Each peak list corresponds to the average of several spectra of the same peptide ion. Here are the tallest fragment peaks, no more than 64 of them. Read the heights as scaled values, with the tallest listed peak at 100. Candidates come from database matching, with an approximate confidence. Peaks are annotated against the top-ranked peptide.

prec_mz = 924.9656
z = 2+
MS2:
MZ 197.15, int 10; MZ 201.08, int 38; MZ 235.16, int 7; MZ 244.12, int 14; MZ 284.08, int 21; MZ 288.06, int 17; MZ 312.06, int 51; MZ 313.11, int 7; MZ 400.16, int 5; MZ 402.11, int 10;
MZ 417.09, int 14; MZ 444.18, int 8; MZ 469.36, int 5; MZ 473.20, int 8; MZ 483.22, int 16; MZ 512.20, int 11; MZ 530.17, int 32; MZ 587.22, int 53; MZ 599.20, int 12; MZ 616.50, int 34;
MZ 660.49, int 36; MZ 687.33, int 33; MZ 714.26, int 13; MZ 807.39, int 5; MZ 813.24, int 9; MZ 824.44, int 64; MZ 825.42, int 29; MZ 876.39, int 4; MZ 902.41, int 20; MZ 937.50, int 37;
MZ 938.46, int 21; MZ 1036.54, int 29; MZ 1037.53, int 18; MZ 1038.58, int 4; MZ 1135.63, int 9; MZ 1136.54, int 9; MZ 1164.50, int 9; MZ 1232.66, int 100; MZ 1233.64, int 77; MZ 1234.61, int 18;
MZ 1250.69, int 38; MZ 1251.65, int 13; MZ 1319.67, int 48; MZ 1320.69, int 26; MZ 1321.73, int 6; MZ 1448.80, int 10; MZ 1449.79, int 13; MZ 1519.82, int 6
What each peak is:
616.50,y(5)
687.33,y(6) +A
824.44,y(7) +H
937.50,y(8) +I
469.36,y(8)++
1036.54,y(9) +V
1135.63,y(10) +V
1232.66,y(11) +P
1319.67,y(12) +S
660.49,y(12)++
1448.80,y(13) +E
1519.82,y(14) +A
201.08,b(2) +[Acetyl]-AS
530.17,b(5) +EAE
714.26,b(7) +SP
813.24,b(8) +V
807.39,y(7)-NH3
312.06,b(3)-H2O
512.20,b(5)-H2O
599.20,b(6)-H2O
825.42,y(7) M+1
938.46,y(8) M+1
1037.53,y(9) M+1
1320.69,y(12) M+1
Proposed peptide: [Acetyl]-ASEAESPVVIHAWSAPR, 0.99
Mods: acetylation on the N-terminus; Elemental formula: C82H125N23O26; Monoisotopic mass: 1847.9166 Da; Share of listed intensity explained: 63%; Backbone bonds with an ion: 11 of 16; Order taken from the database: A1-S2, W13-R17

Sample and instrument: The origin of the sample is Zea mays. Acquired with HCD fragmentation. Fragments were measured at unit resolution, so match them within 0.5 m/z.